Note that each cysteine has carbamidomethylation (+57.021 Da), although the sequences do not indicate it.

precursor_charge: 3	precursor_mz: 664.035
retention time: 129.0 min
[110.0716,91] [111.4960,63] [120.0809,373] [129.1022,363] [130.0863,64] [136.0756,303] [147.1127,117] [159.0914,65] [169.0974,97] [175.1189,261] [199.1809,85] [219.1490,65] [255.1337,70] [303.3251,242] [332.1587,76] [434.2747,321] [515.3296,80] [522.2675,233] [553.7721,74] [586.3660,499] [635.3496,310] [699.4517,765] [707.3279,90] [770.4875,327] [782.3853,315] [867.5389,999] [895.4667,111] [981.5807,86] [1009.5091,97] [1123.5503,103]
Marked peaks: 175.1189 is y1, 515.3296 is y4, 586.3660 is y5, 699.4517 is y6, 770.4875 is y7, 867.5389 is y8, 434.2747 is y8 2+, 981.5807 is y9, 522.2675 is b5, 635.3496 is b6, 782.3853 is b7, 895.4667 is b8, 1009.5091 is b9, 1123.5503 is b10, 553.7721 is b10-NH3 2+, 169.0974 is int(PA), 110.0716 is Imm-H
Sequences that fit:
* IAAHEIM[+15.9949]INNPAIANLIR - near certain
Modifications: oxidation on M7
Bonds covered: 11 of 17
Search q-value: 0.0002
Source protein: Twitching motility protein (NAMH_1143, B9LA81)
Order not shown by the fragments: I1-E5, N15-I17

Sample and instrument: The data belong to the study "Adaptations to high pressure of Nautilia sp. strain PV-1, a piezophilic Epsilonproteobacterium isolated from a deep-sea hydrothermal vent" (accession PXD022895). The biological source of the sample is Nautilia sp. PV-1. Sample conditions: strain: PV-1; material: cells; genome: NZ_CP026530. The digestion used trypsin. Spectra were acquired on Q Exactive HF.